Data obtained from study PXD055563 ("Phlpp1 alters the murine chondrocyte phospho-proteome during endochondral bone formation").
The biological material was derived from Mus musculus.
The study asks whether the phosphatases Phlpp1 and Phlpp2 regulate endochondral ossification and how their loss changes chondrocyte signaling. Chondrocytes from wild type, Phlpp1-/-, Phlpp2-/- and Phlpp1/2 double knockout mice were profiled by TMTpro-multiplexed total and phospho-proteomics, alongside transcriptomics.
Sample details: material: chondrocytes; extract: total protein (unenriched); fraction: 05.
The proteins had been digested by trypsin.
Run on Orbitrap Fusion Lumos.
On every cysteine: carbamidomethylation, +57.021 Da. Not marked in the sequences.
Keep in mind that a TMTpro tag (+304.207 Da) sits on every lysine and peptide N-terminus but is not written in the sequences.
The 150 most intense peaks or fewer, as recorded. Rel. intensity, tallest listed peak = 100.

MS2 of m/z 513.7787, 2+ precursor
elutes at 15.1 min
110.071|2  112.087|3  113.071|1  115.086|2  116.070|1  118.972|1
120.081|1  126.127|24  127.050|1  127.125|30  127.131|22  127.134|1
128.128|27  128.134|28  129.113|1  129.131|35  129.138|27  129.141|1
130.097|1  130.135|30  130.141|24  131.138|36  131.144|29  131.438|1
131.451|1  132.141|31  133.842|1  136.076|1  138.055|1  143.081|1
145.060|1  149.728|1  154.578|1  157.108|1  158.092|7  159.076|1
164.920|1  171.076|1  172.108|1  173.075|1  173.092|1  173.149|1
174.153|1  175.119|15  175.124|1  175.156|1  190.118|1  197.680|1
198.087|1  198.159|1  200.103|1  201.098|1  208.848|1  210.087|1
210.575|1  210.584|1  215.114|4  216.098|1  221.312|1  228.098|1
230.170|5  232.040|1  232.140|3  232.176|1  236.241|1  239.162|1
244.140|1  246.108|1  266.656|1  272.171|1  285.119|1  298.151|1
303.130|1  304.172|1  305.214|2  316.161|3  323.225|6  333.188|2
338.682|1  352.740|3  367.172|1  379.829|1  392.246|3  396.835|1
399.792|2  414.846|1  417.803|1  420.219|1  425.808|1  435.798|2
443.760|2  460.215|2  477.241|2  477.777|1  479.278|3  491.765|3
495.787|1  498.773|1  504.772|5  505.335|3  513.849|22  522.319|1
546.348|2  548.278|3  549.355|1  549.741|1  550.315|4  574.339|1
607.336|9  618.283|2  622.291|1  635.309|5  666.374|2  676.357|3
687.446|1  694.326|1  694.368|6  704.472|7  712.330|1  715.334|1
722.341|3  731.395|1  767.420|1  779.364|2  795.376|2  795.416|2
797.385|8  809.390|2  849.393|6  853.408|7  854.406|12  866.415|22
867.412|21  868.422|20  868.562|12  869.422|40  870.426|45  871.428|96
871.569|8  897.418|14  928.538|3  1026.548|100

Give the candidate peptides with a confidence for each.
1) SSAGSTGR [99%]

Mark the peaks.
ion	m/z
R-NH3 immonium	112.087
tag reporter	126.127
tag reporter	127.125
tag reporter	127.131
tag reporter	127.134
tag reporter	128.128
tag reporter	128.134
R immonium	129.113
tag reporter	129.131
tag reporter	129.138
tag reporter	129.141
tag reporter	130.135
tag reporter	130.141
tag reporter	131.138
tag reporter	131.144
tag reporter	132.141
y1-H2O	157.108
y1-NH3	158.092
y1	175.119
y2-NH3	215.114
y2	232.140
cleaved tag	305.214
y3-NH3	316.161
y3	333.188
b1	392.246
y4	420.219
y5-NH3	460.215
y5	477.241
b2	479.278
p-H2O^2	504.772
a3	522.319
y6	548.278
b3	550.315
b4	607.336
y7-NH3	618.283
y7	635.309
a5	666.374
b5-H2O	676.357
b5	694.368
a6	767.420
b6	795.416
p	1026.548

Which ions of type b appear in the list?
b1, b2, b3, b4, b5 and b6.

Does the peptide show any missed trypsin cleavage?
No.